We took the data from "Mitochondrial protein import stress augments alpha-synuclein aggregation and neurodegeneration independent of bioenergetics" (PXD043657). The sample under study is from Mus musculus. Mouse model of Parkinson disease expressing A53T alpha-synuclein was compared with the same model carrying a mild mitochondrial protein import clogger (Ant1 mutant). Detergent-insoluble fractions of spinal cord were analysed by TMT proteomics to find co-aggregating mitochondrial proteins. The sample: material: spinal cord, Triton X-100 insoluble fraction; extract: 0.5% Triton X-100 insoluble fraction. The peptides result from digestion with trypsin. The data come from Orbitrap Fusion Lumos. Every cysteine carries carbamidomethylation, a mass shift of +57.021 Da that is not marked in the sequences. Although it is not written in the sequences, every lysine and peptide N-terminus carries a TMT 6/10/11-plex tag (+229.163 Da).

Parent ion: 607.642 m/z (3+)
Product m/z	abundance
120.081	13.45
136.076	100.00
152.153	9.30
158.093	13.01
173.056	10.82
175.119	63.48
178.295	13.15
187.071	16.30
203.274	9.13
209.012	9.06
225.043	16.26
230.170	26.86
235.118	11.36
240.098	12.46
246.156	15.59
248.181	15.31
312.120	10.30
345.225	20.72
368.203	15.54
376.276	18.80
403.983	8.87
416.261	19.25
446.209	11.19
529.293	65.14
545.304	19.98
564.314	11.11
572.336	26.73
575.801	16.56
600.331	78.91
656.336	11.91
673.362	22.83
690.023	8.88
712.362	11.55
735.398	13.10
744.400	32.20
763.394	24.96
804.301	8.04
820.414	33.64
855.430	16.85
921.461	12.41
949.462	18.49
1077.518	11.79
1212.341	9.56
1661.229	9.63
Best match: QGNAYGEQAQEAVAR - 99%
Modified residues: only the fixed ones | Formula: C73[13C]4H122N23[15N]O27 | Calculated mass: 1819.9016 Da | Backbone bonds with an ion: 12 of 14 | Protein match: Spectrin beta chain (Sptbn4, Q8VIE5) | Species: Mus musculus | Observed mass: 1819.904 Da | Order taken from the database: Q1-N3
Assignments:
m/z 136.08: imm Y
m/z 158.09: y1-NH3+
m/z 175.12: y1+
m/z 187.07: GE internal
m/z 230.17: cleaved tag
m/z 246.16: y2+
m/z 345.23: y3+
m/z 416.26: y4+
m/z 529.29: b3+
m/z 545.30: y5+
m/z 572.34: a4+
m/z 600.33: b4+
m/z 656.34: y6-NH3+
m/z 673.36: y6+
m/z 735.40: a5+
m/z 744.40: y7+
m/z 763.39: b5+
m/z 820.41: b6+
m/z 855.43: y8-NH3+
m/z 921.46: a7+
m/z 949.46: b7+
m/z 1077.52: b8+